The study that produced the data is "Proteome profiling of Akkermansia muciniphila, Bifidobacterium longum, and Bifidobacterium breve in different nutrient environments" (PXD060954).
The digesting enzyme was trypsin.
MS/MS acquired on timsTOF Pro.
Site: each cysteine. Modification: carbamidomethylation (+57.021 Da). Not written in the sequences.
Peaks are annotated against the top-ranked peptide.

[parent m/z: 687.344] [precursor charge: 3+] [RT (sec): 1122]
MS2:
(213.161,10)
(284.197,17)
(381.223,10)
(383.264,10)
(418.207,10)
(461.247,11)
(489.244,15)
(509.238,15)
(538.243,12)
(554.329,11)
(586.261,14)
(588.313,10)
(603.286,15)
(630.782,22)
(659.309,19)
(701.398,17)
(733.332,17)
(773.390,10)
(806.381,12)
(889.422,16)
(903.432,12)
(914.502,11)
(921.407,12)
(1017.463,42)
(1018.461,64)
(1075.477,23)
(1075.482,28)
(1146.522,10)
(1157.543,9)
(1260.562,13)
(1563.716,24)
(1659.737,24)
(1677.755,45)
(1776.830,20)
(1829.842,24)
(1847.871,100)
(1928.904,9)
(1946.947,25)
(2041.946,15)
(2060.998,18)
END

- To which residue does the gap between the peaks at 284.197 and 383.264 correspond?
  The step is 99.067; valine (V) has residue mass 99.068 and matches it.

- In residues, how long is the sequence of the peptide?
  Its length is 19 residues.

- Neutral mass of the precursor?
  Multiplying (m/z − 1.00728) by 3 gives a neutral mass of 2059.010 Da.

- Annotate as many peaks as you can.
  381.22 y3
659.31 y5
806.38 y6
921.41 y7
1018.46 y8
1075.48 y9
538.24 y9++
1146.52 y10
1260.56 y11
630.78 y11++
1563.72 y14
1677.76 y15
1776.83 y16
1847.87 y17
1946.95 y18
213.16 b2
284.20 b3
383.26 b4
554.33 b6
701.40 b7
914.50 b9
1659.74 y15-H2O
1829.84 y17-H2O
1928.90 y18-H2O
418.21 internal VNGF

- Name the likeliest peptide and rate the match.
  IVAVNGFVNAGPDFYDHPK
Confidence: secure
Next best: nothing close

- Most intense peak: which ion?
  At m/z 1847.871 the ion is y17, which denotes the last 17 residues (AVNGFVNAGPDFYDHPK), charge 1+.

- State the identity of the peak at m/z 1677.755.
  That peak, m/z 1677.755, is y15: the last 15 residues (NGFVNAGPDFYDHPK), charge 1+.

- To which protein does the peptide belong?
  Endoribonuclease L-PSP (Amuc_1705, B2UMG7), residues 93 to 111.